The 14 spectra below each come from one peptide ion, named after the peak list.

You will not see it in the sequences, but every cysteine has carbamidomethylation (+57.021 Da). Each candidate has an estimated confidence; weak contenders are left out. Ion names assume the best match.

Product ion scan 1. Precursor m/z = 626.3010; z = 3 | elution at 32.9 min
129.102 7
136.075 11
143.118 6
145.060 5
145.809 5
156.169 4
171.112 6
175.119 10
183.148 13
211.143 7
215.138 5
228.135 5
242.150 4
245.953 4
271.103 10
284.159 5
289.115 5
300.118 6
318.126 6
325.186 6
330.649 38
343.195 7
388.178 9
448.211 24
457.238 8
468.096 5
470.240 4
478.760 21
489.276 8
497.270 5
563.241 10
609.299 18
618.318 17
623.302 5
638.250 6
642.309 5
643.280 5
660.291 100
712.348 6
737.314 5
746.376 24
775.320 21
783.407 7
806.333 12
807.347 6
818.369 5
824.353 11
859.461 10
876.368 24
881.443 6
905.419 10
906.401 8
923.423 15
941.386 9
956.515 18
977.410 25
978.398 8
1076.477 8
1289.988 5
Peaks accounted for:
175.12  y1 +R
448.21  y4 +SGE
563.24  y5 +D
660.29  y6 +P
330.65  y6++
775.32  y7 +D
876.37  y8 +T
977.41  y9 +T
1076.48  y10 +V
145.06  b2 +GS
289.12  b4 +SG
388.18  b5 +V
271.10  b4-H2O
783.41  b10-H2O
143.12  internal GL-CO
171.11  internal GL
215.14  internal LT
242.15  internal AAV
300.12  internal PDS
318.13  internal TTD
343.20  internal GLTA
Suggested sequence: GSSGVGLTAAVTTDPDSGER [0.99]
Monoisotopic mass: 1875.8810 Da
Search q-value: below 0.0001

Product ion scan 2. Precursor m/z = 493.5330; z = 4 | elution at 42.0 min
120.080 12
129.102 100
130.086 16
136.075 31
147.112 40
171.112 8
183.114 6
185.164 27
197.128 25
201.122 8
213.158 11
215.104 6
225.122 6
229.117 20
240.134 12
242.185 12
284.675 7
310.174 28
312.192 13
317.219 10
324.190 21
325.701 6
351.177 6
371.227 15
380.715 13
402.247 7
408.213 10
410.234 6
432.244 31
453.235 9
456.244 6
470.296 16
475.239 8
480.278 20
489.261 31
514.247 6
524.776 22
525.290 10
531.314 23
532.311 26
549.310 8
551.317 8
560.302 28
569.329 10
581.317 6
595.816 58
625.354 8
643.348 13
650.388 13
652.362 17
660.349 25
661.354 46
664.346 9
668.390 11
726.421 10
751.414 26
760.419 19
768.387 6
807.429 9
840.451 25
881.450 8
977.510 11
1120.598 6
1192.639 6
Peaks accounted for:
147.11  y1 +K
310.17  y2 +Y
480.28  y4 +GL
726.42  y6 +FV
840.45  y7 +N
977.51  y8 +H
489.26  y8++
524.78  y9++ +A
560.30  y10++ +A
595.82  y11++ +A
652.36  y12++ +L
751.41  y14++ +PT
213.16  b2 +VL
470.30  b4 +KE
668.39  b6 +PT
129.10  y1-H2O
130.09  y1-NH3
807.43  y15-NH3++
650.39  b6-H2O
325.70  b6-H2O++
185.16  a2
171.11  internal GL
242.19  internal LK
312.19  internal PTL
351.18  internal AAAH
371.23  internal LKE
456.24  internal KEPT
120.08  imm F
136.08  imm Y
Suggested sequence: VLKEPTLAAAHNFVGLYK [0.99]
Monoisotopic mass: 1970.0989 Da
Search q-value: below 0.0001

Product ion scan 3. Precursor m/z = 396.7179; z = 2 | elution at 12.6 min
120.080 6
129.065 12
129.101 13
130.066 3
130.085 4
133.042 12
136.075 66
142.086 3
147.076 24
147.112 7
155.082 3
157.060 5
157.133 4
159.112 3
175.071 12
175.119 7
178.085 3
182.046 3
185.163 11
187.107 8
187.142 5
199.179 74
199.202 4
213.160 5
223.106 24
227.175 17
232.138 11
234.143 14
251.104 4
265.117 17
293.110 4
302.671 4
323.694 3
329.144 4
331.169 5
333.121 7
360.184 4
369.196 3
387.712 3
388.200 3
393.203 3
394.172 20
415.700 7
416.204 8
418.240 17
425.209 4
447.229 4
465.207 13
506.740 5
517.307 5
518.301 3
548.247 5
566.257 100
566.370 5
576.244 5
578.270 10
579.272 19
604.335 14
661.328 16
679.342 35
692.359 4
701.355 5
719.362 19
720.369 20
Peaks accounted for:
147.11  y1 +K
234.14  y2 +S
394.17  y3 +C
465.21  y4 +A
566.26  y5 +T
679.34  y6 +L
227.18  b2 +IL
129.10  y1-H2O
130.09  y1-NH3
548.25  y5-H2O
661.33  y6-H2O
331.17  y6-H2O++
199.18  a2
387.71  precursor-H2O++
388.20  precursor-NH3++
333.12  internal TAC
133.04  imm C(cam)
Suggested sequence: ILTACSK [0.99]
Monoisotopic mass: 791.4211 Da
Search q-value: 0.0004

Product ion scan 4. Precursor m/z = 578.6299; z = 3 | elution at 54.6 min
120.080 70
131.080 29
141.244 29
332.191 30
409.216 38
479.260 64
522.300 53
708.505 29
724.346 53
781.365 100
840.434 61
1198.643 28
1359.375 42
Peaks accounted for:
332.19  y3 +GQK
479.26  y4 +F
724.35  y6 +NM
781.37  y7 +G
409.22  b4
522.30  b5 +I
840.43  b8 +FGN
131.08  a2
120.08  imm F
Suggested sequence: SALHIFGNLGNMFGQK [0.90]
Monoisotopic mass: 1732.8719 Da
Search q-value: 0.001

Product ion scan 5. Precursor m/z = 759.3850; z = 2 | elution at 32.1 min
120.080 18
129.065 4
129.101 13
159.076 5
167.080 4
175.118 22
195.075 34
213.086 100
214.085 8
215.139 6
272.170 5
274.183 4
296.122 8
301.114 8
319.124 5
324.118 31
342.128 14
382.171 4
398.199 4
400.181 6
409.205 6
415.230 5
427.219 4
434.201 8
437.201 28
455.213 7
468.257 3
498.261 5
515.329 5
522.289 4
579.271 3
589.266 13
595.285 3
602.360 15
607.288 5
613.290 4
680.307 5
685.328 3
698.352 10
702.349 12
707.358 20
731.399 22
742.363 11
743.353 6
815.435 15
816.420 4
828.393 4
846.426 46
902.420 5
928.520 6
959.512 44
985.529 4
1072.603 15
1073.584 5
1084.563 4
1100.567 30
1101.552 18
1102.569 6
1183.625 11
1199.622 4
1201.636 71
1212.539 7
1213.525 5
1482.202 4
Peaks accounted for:
175.12  y1 +R
589.27  y6
702.35  y7 +I
815.44  y8 +I
928.52  y9 +I
985.53  y10 +G
1199.62  y12 +VD
319.12  b4
816.42  b9
1100.57  b12 +IGN
707.36  y15-NH3++
214.09  b3-H2O
301.11  b4-H2O
400.18  b5-H2O
Suggested sequence: SSGSVDGIIIGNGADR [0.99]
Monoisotopic mass: 1516.7481 Da
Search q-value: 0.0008

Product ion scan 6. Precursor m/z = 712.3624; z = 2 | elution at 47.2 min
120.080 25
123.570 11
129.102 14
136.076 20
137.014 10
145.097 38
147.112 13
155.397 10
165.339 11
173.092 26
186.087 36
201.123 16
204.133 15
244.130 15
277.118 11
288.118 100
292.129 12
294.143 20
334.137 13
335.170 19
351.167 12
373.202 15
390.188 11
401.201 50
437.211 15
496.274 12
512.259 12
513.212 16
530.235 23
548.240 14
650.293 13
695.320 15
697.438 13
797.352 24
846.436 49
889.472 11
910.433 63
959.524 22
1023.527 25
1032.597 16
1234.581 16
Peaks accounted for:
147.11  y1 +K
204.13  y2 +G
797.35  y7
910.43  y8 +L
1023.53  y9 +I
512.26  y9++
173.09  b2 +TA
288.12  b3 +D
401.20  b4 +L
129.10  y1-H2O
846.44  y8-CH4SO
959.52  y9-CH4SO
496.27  b5-H2O
145.10  a2
Suggested sequence: TADLILM[Oxidation]M[Oxidation]LDAGK [0.99]
Monoisotopic mass: 1422.7098 Da
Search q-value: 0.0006

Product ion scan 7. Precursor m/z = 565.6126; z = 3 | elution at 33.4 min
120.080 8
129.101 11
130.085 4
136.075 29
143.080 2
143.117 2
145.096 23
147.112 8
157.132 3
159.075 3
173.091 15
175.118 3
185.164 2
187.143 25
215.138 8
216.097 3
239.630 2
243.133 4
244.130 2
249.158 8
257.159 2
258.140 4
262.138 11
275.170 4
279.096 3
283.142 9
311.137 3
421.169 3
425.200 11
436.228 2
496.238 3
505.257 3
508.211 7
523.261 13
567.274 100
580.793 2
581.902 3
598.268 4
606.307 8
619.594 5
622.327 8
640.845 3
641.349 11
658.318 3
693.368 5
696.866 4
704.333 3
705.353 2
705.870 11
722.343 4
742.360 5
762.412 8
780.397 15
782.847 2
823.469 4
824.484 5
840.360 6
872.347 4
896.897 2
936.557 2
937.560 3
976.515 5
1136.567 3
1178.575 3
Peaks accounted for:
147.11  y1 +K
275.17  y2 +Q
505.26  y4 +TE
606.31  y5 +T
567.27  y10++
129.10  y1-H2O
130.09  y1-NH3
257.16  y2-H2O
244.13  y4-H2O++
249.16  a2
136.08  imm Y
Suggested sequence: YLGVEDANNLTTEQK [0.90]
Monoisotopic mass: 1693.8159 Da
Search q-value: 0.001

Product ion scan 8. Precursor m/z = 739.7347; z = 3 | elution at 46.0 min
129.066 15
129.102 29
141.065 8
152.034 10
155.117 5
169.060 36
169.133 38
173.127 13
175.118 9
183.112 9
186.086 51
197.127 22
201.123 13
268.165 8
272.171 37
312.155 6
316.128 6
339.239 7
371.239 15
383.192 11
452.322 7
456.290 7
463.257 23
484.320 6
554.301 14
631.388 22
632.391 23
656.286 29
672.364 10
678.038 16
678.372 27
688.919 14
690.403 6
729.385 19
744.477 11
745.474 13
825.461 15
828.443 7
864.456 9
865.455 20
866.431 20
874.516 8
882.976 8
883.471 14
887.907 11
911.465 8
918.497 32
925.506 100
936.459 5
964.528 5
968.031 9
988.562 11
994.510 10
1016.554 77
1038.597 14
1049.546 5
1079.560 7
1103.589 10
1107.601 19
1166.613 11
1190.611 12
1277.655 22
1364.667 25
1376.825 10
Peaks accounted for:
175.12  y1 +R
672.36  y6
729.39  y7 +G
828.44  y8 +V
925.51  y9 +P
463.26  y9++
1038.60  y10 +I
1376.83  y13 +PIK
688.92  y13++
825.46  y16++ +TGD
882.98  y17++ +D
918.50  y18++ +A
968.03  y19++ +V
1016.55  y20++ +P
678.04  y20+++
186.09  b2 +GQ
631.39  y12-H2O++
169.06  b2-NH3
169.13  internal PV-CO
197.13  internal PV
268.17  internal PVA
339.24  internal PIK
383.19  internal PVAD
452.32  internal PIKI
678.37  y20+++ isotope
883.47  y17++ isotope
Suggested sequence: GQPVADTGDPIKIPVGPETLGR [0.99]
Monoisotopic mass: 2216.1801 Da
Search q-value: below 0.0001

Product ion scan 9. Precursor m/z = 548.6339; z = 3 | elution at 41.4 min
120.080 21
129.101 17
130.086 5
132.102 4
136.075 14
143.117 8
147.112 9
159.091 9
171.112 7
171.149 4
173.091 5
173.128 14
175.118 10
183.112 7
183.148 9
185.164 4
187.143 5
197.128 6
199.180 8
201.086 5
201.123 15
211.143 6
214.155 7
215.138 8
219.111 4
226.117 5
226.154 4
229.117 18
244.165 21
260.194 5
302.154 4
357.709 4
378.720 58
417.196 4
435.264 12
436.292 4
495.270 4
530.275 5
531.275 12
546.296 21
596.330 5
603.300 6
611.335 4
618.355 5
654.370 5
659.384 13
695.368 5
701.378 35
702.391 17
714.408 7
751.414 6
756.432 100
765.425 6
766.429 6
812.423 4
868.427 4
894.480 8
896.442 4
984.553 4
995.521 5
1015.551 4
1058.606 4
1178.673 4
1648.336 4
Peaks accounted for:
147.11  y1 +K
244.17  y2 +P
531.28  y5 +ASE
701.38  y7 +GL
215.14  b2 +IT
530.28  b5 +DTV
129.10  y1-H2O
130.09  y1-NH3
226.15  y2-H2O
197.13  b2-H2O
611.34  b6-H2O
187.14  a2
Suggested sequence: ITDTVVNSIGLASEPK [0.90]
Monoisotopic mass: 1642.8778 Da
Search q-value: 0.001

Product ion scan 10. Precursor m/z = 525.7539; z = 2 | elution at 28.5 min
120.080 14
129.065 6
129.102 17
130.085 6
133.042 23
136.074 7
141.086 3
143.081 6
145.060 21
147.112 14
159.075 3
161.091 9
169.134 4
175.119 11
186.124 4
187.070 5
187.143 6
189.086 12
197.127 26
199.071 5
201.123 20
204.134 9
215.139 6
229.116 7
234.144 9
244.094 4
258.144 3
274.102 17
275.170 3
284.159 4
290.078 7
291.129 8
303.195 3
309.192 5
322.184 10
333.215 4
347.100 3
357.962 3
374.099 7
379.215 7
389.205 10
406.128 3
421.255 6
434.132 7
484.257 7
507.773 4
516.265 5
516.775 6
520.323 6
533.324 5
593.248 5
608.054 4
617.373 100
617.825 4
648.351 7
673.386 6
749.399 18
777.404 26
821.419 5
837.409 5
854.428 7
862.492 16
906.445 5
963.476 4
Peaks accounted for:
175.12  y1 +R
322.18  y2 +F
421.26  y3 +V
520.32  y4 +V
617.37  y5 +P
309.19  y5++
777.40  y6 +C
389.21  y6++
906.45  y7 +E
963.48  y8 +G
145.06  b2 +SG
274.10  b3 +E
434.13  b4 +C
347.10  internal GEC
120.08  imm F
133.04  imm C(cam)
Suggested sequence: SGECPVVFR [0.99]
Monoisotopic mass: 1049.4964 Da
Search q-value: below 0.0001

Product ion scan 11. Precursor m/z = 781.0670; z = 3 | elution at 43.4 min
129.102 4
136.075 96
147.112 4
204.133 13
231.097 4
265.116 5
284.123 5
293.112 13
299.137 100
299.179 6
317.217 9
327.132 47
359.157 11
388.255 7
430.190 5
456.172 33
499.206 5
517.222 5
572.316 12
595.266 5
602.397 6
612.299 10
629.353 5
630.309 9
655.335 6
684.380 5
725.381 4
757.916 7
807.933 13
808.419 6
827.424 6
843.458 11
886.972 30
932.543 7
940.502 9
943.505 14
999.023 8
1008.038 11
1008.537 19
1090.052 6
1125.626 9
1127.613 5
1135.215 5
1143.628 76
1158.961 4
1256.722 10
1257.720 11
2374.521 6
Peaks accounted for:
147.11  y1 +K
204.13  y2 +G
317.22  y3 +L
388.26  y4 +A
602.40  y6 +LT
932.54  y9 +SDK
1143.63  y11 +PN
572.32  y11++
1256.72  y12 +L
807.93  y15++ +TEQ
843.46  y16++ +A
886.97  y17++ +S
943.51  y18++ +L
1008.04  y19++ +E
327.13  b2 +YY
456.17  b3 +E
129.10  y1-H2O
1125.63  y11-H2O
684.38  y13-NH3++
999.02  y19-H2O++
299.14  a2
231.10  internal TE
265.12  internal YE-CO
293.11  internal YE
359.16  internal TEQ
430.19  internal ATEQ
655.34  internal PNSDKL
136.08  imm Y
1008.54  y19++ isotope
1257.72  y12 isotope
Suggested sequence: YYELSATEQLPNSDKLTALGK [0.99]
Monoisotopic mass: 2340.1849 Da
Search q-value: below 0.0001

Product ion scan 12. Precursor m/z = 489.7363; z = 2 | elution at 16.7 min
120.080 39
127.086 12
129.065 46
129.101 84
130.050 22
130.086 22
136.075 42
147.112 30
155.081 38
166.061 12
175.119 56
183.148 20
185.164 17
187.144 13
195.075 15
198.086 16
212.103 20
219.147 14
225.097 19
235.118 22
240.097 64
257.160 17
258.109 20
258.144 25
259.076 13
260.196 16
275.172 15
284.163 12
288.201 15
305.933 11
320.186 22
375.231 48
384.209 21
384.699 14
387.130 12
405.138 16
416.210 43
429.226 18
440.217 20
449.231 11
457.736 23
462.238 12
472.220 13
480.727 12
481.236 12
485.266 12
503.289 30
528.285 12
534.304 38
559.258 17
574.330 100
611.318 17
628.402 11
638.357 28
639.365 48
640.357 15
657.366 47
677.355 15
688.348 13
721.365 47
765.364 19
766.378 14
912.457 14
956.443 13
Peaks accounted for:
175.12  y1 +R
288.20  y2 +L
375.23  y3 +S
503.29  y4 +Q
574.33  y5 +A
721.37  y6 +M[Oxidation]
130.05  b1 +[Acetyl]-S
258.11  b2 +Q
405.14  b3 +M[Oxidation]
657.37  y6-CH4SO
416.21  y7-H2O++
240.10  b2-H2O
387.13  b3-H2O
457.74  precursor-CH4SO++
480.73  precursor-H2O++
Suggested sequence: [Acetyl]-SQM[Oxidation]AQSLR [0.99]
Monoisotopic mass: 977.4600 Da
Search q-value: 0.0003

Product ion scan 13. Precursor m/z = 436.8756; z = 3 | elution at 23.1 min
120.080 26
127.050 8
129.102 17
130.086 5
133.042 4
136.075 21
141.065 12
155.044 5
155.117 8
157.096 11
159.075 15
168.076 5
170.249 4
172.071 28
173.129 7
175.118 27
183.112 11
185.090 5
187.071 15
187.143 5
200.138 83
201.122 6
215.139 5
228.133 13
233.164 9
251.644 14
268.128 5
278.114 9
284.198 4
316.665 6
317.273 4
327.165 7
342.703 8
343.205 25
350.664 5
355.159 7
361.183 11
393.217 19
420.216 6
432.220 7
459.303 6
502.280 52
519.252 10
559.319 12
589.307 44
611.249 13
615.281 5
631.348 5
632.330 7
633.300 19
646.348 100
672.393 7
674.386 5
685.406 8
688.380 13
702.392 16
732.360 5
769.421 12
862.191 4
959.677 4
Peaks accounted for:
175.12  y1 +R
361.18  y3 +GE
432.22  y4 +A
519.25  y5 +S
633.30  y6 +N
732.36  y7 +V
187.07  b2 +GE
615.28  y6-H2O
159.08  a2
136.08  imm Y
Suggested sequence: GEGGYLVNSAGER [0.99]
Monoisotopic mass: 1307.6106 Da
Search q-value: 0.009

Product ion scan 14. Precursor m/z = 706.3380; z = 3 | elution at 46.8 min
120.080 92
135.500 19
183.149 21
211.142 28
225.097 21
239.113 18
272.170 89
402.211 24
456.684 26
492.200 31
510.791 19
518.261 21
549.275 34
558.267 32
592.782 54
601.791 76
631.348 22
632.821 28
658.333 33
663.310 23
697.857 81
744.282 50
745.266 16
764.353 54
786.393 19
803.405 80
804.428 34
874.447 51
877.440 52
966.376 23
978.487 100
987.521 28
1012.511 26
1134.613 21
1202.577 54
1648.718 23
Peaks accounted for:
803.41  y7
402.21  y7++
874.45  y8 +A
987.52  y9 +I
1134.61  y10 +F
744.28  b7
786.39  y7-NH3
966.38  b10-NH3
120.08  imm F
Suggested sequence: QEGGEENPAAFIAPSIEETK [0.90]
Monoisotopic mass: 2115.9960 Da
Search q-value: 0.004

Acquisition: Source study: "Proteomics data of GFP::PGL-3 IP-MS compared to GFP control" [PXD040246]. The sample was taken from Caenorhabditis elegans. Sample conditions: material: embryos; treatment: heat stress (26 °C); extract: GFP-Trap immunoprecipitation. Cleavage enzyme: trypsin. The spectra come from Orbitrap Exploris 480, and fragmentation was by HCD.